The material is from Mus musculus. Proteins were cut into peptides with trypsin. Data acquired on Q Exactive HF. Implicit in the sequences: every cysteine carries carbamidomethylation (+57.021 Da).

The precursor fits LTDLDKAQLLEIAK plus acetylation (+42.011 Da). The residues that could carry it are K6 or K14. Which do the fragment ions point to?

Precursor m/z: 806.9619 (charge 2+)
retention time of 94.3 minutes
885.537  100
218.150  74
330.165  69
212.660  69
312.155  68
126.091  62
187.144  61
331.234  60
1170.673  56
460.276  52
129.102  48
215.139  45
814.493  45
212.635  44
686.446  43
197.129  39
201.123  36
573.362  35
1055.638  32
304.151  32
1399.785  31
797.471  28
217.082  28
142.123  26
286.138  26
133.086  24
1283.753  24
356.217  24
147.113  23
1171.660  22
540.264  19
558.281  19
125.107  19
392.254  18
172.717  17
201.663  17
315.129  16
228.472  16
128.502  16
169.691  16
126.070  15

The peptide is LTDLDK(ac)AQLLEIAK; the site is K6. The modification must be on K6, not on K14, to fit y2 at 218.150, y3 at 331.234 and y8 at 885.537.

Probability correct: 99%
Matched peaks: 147.113 = y1 | 218.150 = y2 | 331.234 = y3 | 460.276 = y4 | 573.362 = y5 | 686.446 = y6 | 814.493 = y7 | 885.537 = y8 | 1055.638 = y9 | 1170.673 = y10 | 1283.753 = y11 | 215.139 = b2 | 330.165 = b3 | 558.281 = b5 | 129.102 = y1-18 | 201.123 = y2-17 | 797.471 = y7-17 | 197.129 = b2-18 | 312.155 = b3-18 | 540.264 = b5-18 | 187.144 = a2 | 217.082 = TD internal | 286.138 = DK(ac) internal | 356.217 = LLE internal | 126.091 = Imm-K(ac)-17